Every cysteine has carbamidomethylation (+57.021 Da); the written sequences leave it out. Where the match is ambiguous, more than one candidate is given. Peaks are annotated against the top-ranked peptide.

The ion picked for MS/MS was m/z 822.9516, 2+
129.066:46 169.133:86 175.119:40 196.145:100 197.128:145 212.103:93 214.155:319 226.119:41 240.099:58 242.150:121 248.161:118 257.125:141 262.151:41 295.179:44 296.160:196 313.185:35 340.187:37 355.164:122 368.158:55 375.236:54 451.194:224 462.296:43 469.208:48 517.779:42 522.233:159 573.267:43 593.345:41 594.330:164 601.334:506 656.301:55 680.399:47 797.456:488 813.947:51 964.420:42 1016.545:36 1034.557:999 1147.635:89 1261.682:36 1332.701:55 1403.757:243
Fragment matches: 248.16 is y2 +TK, 462.30 is y4 +TL, 680.40 is y6 +FA, 1034.56 is y9 +PQE, 517.78 is y9²⁺, 1147.64 is y10 +L, 1261.68 is y11 +N, 1332.70 is y12 +A, 1403.76 is y13 +A, 242.15 is b2 +QI, 313.19 is b3 +A, 1016.55 is y9-H2O, 295.18 is b3-H2O, 296.16 is b3-NH3, 593.35 is b6-H2O, 594.33 is b6-NH3, 214.16 is a2, 813.95 is precursor-H2O²⁺, 226.12 is internal-PQ, 257.13 is internal-AAN, 355.16 is internal-PQE, 573.27 is internal-PQEFA
Shortlist:
  QIAANLPQEFATLTK (prob. 99%)
Modified residues: none
Monoisotopic mass: 1643.8883 Da
Precursor error: +0.2 ppm
Share of listed intensity explained: 57%
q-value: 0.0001
Residues the ladder does not order: Q1-I2, P7-E9, F10-A11, T12-L13, T14-K15

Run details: The study's record names Spodoptera frugiperda and Trichoplusia ni. The sample: strain: High Five; material: cells; extract: tryptic peptides, high pH reversed-phase prefractionated; method: MaxQuant Andromeda peak list, HCD FTMS. Proteins were cut into peptides with trypsin. Note that fragments of known charge are reported as if singly charged.